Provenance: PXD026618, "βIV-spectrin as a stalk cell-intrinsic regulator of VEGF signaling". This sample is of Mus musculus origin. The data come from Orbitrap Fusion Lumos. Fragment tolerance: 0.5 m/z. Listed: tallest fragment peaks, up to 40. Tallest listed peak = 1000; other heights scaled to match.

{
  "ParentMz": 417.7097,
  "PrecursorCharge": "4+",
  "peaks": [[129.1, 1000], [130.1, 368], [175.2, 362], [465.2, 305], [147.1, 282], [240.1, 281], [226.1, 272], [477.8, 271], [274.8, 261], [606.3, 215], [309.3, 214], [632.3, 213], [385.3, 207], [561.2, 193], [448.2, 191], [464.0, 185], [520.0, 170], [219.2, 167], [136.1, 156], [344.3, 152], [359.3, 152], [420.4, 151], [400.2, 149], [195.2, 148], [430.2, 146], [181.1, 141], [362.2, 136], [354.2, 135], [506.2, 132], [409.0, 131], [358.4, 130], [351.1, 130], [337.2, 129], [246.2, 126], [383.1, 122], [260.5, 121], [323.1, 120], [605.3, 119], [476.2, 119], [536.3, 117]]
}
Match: EKPQM(+15.99)PTAHAAQSQK
Estimated confidence: almost certain
Close rivals: none close
Modified residues: oxidation on M5; Error: -0.0 ppm; Intensity explained: 36%; Protein match: Ubiquitin-associated protein 2 (Ubap2, Q91VX2); Residues: 15-29; Protein's organism: Mus musculus; Residues the ladder does not order: E1-M5, P6-A8, A11-Q12, S13-Q14
Fragment matches:
147.1: y1
362.2: y3
561.2: y5
632.3: y6
385.3: y7²⁺
520.0: y10²⁺
129.1: y1-H2O
240.1: b2-H2O
337.2: b3-H2O
465.2: b4-H2O or b13³⁺